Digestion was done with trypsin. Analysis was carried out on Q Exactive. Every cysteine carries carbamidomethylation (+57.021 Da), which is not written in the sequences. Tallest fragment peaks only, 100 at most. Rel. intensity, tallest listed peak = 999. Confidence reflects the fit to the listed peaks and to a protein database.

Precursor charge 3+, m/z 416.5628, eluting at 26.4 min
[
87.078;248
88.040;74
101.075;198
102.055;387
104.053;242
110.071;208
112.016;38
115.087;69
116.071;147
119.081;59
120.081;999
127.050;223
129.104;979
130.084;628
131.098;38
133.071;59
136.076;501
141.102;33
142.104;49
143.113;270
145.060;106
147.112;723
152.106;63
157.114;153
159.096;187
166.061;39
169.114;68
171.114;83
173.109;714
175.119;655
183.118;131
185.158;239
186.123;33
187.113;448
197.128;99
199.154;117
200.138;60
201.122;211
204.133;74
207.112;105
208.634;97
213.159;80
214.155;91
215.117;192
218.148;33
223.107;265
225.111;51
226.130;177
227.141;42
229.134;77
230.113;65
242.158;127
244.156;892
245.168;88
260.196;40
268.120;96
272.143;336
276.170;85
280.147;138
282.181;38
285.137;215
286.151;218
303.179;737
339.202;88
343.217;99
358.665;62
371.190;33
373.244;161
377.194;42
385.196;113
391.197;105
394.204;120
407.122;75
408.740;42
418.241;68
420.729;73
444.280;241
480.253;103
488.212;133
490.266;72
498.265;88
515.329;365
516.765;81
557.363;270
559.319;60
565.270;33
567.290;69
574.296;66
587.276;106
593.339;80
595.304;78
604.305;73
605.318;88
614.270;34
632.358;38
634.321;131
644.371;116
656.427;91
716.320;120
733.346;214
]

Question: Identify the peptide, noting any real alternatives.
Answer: FKDVNEVIQR
Match probability: 99%

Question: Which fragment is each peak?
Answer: {"imm. D": 88.040, "imm. E": 102.055, "imm. F": 120.081, "y1+": 175.119, "y3++": 208.634, "b2+": 276.170, "y2-NH3+": 286.151, "y2+": 303.179, "b6-NH3++": 358.665, "b3+": 391.197, "y7-NH3++": 420.729, "b4+": 490.266, "y4+": 515.329, "b5-NH3+": 587.276, "b5+": 604.305, "y5+": 644.371, "b6-NH3+": 716.320, "b6+": 733.346}

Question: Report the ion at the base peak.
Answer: What appears at m/z 120.081 is imm. F, namely the immonium ion of phenylalanine.